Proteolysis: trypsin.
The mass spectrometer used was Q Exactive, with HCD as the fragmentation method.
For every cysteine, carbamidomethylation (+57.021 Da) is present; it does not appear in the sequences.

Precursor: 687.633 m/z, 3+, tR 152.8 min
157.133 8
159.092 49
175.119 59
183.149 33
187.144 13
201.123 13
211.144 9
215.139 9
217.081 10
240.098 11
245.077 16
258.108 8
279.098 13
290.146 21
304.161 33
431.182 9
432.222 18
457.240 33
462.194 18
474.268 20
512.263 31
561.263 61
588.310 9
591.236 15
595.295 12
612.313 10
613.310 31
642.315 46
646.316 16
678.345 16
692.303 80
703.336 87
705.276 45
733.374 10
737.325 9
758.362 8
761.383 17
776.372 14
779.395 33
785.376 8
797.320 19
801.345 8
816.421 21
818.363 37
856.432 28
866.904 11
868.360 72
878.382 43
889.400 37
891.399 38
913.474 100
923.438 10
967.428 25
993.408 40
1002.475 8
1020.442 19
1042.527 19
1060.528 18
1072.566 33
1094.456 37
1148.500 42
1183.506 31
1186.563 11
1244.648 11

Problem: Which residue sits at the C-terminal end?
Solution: R, arginine.

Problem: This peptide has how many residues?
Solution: It has 18 residues.

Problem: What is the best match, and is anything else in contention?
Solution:
- MGEVHDGAAVTDWMEQER | 0.99

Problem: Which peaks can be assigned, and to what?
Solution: 159.092 Imm-W, 175.119 y(1), 304.161 y(2), 431.182 y(6)-NH3++, 432.222 y(3), 561.263 y(4), 692.303 y(5), 797.320 b(8), 868.360 b(9), 878.382 y(6), 967.428 b(10), 993.408 y(7), 1094.456 y(8), 1183.506 b(12)